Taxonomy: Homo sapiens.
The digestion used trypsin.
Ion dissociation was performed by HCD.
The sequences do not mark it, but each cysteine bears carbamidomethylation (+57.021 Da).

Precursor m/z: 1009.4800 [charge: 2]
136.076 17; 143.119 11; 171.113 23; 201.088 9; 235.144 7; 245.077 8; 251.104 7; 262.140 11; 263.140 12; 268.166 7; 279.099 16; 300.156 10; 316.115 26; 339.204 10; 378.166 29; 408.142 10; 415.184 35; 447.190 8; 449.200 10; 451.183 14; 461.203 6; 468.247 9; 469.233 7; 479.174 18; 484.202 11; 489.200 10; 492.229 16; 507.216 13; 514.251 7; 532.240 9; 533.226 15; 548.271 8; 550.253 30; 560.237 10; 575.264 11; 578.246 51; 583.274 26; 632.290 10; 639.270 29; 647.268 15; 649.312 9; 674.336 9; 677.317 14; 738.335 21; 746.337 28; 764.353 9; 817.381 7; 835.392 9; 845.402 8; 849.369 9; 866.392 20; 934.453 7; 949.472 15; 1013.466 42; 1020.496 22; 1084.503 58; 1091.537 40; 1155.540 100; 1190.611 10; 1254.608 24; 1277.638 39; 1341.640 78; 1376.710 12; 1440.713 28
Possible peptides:
1) VAEDYVSVAAFQVM(+15.99)TEDK - 99%
Modifications: oxidation on M14 | Formula: C88H136N20O32S | Calculated mass: 2016.9350 Da | Mass error: +5.2 ppm | From protein: Ras-related protein Rab-24 (RAB24, Q969Q5) | Protein positions: 168-185 | Species: Homo sapiens
Ion assignments:
136.076 17 (imm Y); 143.119 11 (a(2)); 171.113 23 (b(2)); 201.088 9 (internal AE); 235.144 7 (internal YV-28); 245.077 8 (internal ED); 251.104 7 (internal DY-28); 262.140 11 (y(2)); 263.140 12 (internal YV); 268.166 7 (?); 279.099 16 (internal DY); 300.156 10 (b(3)); 316.115 26 (internal AED); 339.204 10 (?); 378.166 29 (internal DYV); 408.142 10 (internal EDY); 415.184 35 (b(4)); 447.190 8 (?); 449.200 10 (?); 451.183 14 (?); 461.203 6 (?); 468.247 9 (?); 469.233 7 (?); 479.174 18 (?); 484.202 11 (?); 489.200 10 (?); 492.229 16 (y(4)); 507.216 13 (?); 514.251 7 (?); 532.240 9 (?); 533.226 15 (?); 548.271 8 (?); 550.253 30 (a(5)); 560.237 10 (b(5)-18); 575.264 11 (?); 578.246 51 (b(5)); 583.274 26 (?); 632.290 10 (?); 639.270 29 (y(5)); 647.268 15 (?); 649.312 9 (?); 674.336 9 (y(6)-64); 677.317 14 (b(6)); 738.335 21 (y(6)); 746.337 28 (b(7)-18); 764.353 9 (b(7)); 817.381 7 (?); 835.392 9 (?); 845.402 8 (b(8)-18); 849.369 9 (y(7)-17); 866.392 20 (y(7)); 934.453 7 (b(9)); 949.472 15 (y(8)-64); 1013.466 42 (y(8)); 1020.496 22 (y(9)-64); 1084.503 58 (y(9)); 1091.537 40 (y(10)-64); 1155.540 100 (y(10)); 1190.611 10 (y(11)-64); 1254.608 24 (y(11)); 1277.638 39 (y(12)-64); 1341.640 78 (y(12)); 1376.710 12 (y(13)-64); 1440.713 28 (y(13))